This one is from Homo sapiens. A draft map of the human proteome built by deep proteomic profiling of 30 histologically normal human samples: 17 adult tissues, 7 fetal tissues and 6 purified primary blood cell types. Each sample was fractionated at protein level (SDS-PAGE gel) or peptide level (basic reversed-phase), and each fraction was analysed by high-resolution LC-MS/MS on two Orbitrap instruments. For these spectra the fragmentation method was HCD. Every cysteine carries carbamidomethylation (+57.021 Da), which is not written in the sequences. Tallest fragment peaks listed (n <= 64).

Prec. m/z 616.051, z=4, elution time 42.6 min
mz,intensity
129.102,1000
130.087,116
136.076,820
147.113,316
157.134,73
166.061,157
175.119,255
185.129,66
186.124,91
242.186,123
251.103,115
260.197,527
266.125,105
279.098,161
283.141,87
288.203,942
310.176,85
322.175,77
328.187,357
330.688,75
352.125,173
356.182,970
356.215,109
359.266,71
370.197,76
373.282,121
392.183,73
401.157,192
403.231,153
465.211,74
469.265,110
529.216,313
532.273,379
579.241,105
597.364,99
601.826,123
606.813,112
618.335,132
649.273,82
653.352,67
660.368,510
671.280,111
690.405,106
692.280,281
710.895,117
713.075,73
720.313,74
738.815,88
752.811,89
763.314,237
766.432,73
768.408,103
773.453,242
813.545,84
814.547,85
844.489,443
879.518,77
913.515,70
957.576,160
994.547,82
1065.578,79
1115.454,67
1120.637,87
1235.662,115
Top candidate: (carb)-GYHQYAYDGKDYIALKEDLR [0.99]
Elemental formula: C111H161N29O35
Calculated mass: 2460.1710 Da
Share of listed intensity explained: 53%
Order not shown by the fragments: G1-H3, G9-K10
Ions assigned: y2+ = 288.203 | immonium Y = 136.076 | y5+ = 660.368 | y7+ = 844.489 | y4+ = 532.273 | b4+ = 529.216 | b5+ = 692.280 | y1+ = 175.119 | y6+ = 773.453 | b6+ = 763.314 | b3+ = 401.157 | int YD = 279.098 | y8+ = 957.576 | y3+ = 403.231 | y10++ = 618.335 | int LK = 242.186 | y12++ = 710.895 | int YD-CO = 251.103 | y10+ = 1235.662 | b11++ = 671.280 | int HQ = 266.125 | y13++ = 768.408 | int GK = 186.124 | b12++ = 752.811 | y9+ = 1120.637 | y5-NH3++ = 322.175 | y5++ = 330.688 | int IA-CO = 157.134 | int DYI = 392.183 | int IA = 185.129